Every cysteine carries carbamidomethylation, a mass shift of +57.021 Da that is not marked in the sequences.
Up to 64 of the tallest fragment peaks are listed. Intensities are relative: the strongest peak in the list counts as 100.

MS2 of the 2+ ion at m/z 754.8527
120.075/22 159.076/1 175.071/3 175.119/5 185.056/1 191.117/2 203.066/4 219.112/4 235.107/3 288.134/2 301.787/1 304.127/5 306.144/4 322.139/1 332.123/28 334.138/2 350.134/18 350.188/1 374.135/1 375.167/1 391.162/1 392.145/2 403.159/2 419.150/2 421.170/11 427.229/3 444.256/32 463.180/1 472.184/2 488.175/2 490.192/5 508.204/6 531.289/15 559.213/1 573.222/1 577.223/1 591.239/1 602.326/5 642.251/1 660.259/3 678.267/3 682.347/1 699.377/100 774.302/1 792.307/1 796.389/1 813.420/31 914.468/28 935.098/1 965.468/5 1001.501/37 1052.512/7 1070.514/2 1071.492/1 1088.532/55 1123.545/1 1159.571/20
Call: DSFASSTNPASPTAR 99%
Elemental formula: C62H97N19O25; Error: +0.4 ppm; Intensity explained: 86%; Protein's organism: Sordaria macrospora; Measured neutral mass: 1507.691 Da; Order not shown by the fragments: D1-S2, P12-A14
Assigned peaks:
120.075/22(n/a) 159.076/1(int. AS) 175.071/3(a2) 175.119/5(y1) 185.056/1(b2-H2O) 191.117/2(int. FA-CO) 203.066/4(b2) 219.112/4(int. FA) 235.107/3(int. SF) 288.134/2(int. SFA-H2O) 301.787/1(n/a) 304.127/5(n/a) 306.144/4(int. SFA) 322.139/1(a3) 332.123/28(b3-H2O) 334.138/2(n/a) 350.134/18(b3) 350.188/1(n/a) 374.135/1(n/a) 375.167/1(n/a) 391.162/1(n/a) 392.145/2(n/a) 403.159/2(b4-H2O) 419.150/2(n/a) 421.170/11(b4) 427.229/3(y4-NH3) 444.256/32(y4) 463.180/1(n/a) 472.184/2(n/a) 488.175/2(n/a) 490.192/5(b5-H2O) 508.204/6(b5) 531.289/15(y5) 559.213/1(n/a) 573.222/1(n/a) 577.223/1(b6-H2O) 591.239/1(n/a) 602.326/5(y6) 642.251/1(n/a) 660.259/3(n/a) 678.267/3(b7-H2O) 682.347/1(y7-NH3) 699.377/100(y7) 774.302/1(n/a) 792.307/1(b8-H2O) 796.389/1(y8-NH3) 813.420/31(y8) 914.468/28(y9) 935.098/1(n/a) 965.468/5(n/a) 1001.501/37(y10) 1052.512/7(n/a) 1070.514/2(y11-H2O) 1071.492/1(n/a) 1088.532/55(y11) 1123.545/1(n/a) 1159.571/20(y12)

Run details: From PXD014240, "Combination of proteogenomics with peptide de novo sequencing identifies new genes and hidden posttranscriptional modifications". Species: Sordaria macrospora. Recorded for this sample: strain: R19027 (wild type); genotype: wild type; genome: PRJNA391581; material: mycelium; time: 7 days; medium: BMM liquid medium; method: trypsin digestion, pH 8. Digestion enzyme: trypsin.